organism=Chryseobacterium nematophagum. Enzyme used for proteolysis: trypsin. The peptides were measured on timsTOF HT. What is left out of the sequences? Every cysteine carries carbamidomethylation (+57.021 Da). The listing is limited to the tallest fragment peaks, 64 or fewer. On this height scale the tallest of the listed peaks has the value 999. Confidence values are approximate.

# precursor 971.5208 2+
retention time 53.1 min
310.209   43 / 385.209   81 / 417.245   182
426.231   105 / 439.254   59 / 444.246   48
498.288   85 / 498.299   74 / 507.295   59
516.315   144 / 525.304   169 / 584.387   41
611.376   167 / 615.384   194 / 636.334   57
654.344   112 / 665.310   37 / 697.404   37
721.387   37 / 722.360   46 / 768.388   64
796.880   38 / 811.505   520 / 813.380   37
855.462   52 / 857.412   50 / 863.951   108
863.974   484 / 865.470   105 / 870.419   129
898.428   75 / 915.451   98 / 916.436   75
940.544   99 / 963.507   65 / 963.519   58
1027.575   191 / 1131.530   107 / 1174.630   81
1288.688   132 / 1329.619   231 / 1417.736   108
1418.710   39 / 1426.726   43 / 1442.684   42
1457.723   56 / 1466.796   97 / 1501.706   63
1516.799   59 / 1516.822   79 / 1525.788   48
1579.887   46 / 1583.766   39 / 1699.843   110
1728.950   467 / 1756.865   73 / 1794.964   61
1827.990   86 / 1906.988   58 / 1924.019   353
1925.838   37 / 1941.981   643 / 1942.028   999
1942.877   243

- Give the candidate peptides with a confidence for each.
  NTPIVENFSQ(+0.98)PVVVRLE
Posterior probability: 99%
Lower-ranked matches: none

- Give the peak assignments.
  1942.028 is prec; 811.505 is y7; 863.974 is y15 2+; 615.384 is y5; 1027.575 is y9; 417.245 is y3; 525.304 is b5; 516.315 is y4; 1288.688 is y11; 654.344 is b6; 1417.736 is y12; 1131.530 is b10; 426.231 is b4; 940.544 is y8; 915.451 is b8; 1827.990 is y16; 1174.630 is y10; 898.428 is b8-NH3; 498.299 is y4-H2O; 768.388 is b7; 1794.964 is b16; 507.295 is b5-H2O; 439.254 is internal PIVE; 1516.799 is y13; 636.334 is b6-H2O; 855.462 is y15-NH3 2+; 1525.788 is b14; 1426.726 is b13

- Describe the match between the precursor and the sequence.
  Error in ppm: +3.2 (calculated m/z 971.5176).

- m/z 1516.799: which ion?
  Ion y13 is the peak at m/z 1516.799: the last 13 residues (VENFSQPVVVRLE), charge 1+.